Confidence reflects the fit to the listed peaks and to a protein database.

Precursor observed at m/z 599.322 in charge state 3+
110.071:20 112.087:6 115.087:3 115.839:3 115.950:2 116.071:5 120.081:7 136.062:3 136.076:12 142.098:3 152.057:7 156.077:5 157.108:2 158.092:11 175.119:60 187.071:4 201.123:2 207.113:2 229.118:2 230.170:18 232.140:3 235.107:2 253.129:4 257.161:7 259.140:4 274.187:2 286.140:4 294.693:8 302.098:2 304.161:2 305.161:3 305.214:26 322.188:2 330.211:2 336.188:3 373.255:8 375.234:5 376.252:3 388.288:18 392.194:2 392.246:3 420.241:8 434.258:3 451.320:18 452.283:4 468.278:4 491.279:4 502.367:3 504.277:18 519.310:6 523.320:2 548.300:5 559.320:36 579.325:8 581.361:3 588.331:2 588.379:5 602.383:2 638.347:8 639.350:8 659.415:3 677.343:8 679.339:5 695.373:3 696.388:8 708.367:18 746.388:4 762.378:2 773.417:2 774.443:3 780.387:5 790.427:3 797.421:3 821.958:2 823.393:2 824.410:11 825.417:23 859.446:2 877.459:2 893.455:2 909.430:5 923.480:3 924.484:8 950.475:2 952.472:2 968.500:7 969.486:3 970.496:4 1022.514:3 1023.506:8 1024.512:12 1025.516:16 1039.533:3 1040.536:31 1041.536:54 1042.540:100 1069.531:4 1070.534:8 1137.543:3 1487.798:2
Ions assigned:
y1	451.320
y2	588.379
y2^2+	294.693
y3	659.415
y3^2+	330.211
y4	774.443
b1	420.241
b2	519.310
b3	679.339
b4	780.387
b5	909.430
b6	1022.514
b7	1137.543
b4-H2O	762.378
a1	392.246
H immonium	110.071
tag ion	305.214
Top hit: (tmtpro)-DVC(cam)TELDAHK(tmtpro)
Confidence: 99%
Modifications: a TMTpro tag on the N-terminus, carbamidomethylation on C3 and a TMTpro tag on K10 | Formula: C64[13C]14H128N16[15N]4O25S | Calculated mass: 1794.9431 Da | Protein match: Golgin subfamily A member 4 (GOLGA4, Q13439) | Position in protein: 851-860 | Species: Homo sapiens | Observed mass: 1794.944 Da | Order taken from the database: none
Likely interfering peptide: (tmtpro)-FADGEVVR, charge 2, m/z 598.83; its peaks: y1 175.119, y2 274.187, y3 373.255, b2 523.320, y5 559.320, b3 638.347, b4 695.373, b5 824.410, b6 923.480

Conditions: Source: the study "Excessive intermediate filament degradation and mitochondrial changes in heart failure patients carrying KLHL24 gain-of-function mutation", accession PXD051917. Source organism: Homo sapiens. Proteolytic enzyme: trypsin. The peptide ions were fragmented by HCD; the mass spectrometer was Orbitrap Exploris 480.